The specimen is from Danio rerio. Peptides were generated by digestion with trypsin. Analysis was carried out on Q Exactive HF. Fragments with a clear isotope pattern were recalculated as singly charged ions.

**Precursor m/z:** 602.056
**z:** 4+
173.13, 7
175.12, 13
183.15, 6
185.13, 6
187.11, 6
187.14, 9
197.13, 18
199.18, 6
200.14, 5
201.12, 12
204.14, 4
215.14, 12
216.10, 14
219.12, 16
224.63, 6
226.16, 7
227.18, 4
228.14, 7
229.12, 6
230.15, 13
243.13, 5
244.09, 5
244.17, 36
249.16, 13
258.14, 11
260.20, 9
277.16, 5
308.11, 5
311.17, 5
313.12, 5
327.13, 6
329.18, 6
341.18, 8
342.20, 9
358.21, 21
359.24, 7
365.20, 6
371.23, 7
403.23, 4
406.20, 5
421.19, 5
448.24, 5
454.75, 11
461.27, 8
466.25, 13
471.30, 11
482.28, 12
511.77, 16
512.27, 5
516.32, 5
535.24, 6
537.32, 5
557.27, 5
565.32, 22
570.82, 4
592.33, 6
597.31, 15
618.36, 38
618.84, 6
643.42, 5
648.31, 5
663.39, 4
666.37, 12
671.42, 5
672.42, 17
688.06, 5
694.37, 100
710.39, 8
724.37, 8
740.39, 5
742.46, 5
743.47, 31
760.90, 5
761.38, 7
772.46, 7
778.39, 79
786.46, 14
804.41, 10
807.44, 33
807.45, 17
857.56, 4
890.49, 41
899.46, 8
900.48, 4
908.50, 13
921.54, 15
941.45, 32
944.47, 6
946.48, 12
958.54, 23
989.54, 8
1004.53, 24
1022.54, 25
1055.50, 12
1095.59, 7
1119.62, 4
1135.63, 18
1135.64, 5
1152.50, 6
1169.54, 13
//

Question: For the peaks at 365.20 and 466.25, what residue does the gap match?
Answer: It works out to 101.05, which fits threonine (T) (residue mass 101.05).

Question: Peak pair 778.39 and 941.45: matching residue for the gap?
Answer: Observed 163.06, residue mass 163.06, matched to tyrosine (Y).

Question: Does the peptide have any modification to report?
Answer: Modified: yes (carbamidomethylation on C15).

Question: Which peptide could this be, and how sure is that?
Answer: RHATVEITNLTNNYC[Carbamidomethyl]FLNPK [99%]

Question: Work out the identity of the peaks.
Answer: 173.13 [TV-CO internal]; 187.14 [IT-CO internal]; 197.13 [IT-H2O internal]; 200.14 [NL-CO internal]; 201.12 [TV internal]; 215.14 [IT internal]; 216.10 [TN internal]; 224.63 [b4-H2O++]; 226.16 [y2-H2O+]; 228.14 [NL internal]; 229.12 [VE internal]; 243.13 [EI internal]; 244.17 [y2+]; 308.11 [C[Carbamidomethyl]F internal]; 311.17 [ITN-H2O internal]; 329.18 [ITN internal]; 341.18 [y3-NH3+]; 342.20 [VEI internal]; 358.21 [y3+]; 365.20 [b3+]; 421.19 [C[Carbamidomethyl]FL internal]; 448.24 [b4-H2O+]; 454.75 [b8++]; 466.25 [b4+]; 471.30 [y4+]; 511.77 [b9++]; 565.32 [b5+]; 618.36 [y5+]; 618.84 [b11++]; 666.37 [a6+]; 694.37 [b6+]; 724.37 [b13-NH3++]; 778.39 [y6+]; 807.44 [b7+]; 890.49 [b8-H2O+]; 908.50 [b8+]; 941.45 [y7+]; 1004.53 [b9-H2O+]; 1022.54 [b9+]; 1055.50 [y8+]; 1135.63 [b10+]; 1169.54 [y9+]

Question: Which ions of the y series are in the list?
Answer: y2, y3, y4, y5, y6, y7, y8 and y9.

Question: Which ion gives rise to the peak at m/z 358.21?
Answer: You are looking at y3+ at m/z 358.21, which corresponds to the last 3 residues (NPK), charge 1+.

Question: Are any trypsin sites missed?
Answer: 1, on the C-terminal side of R1.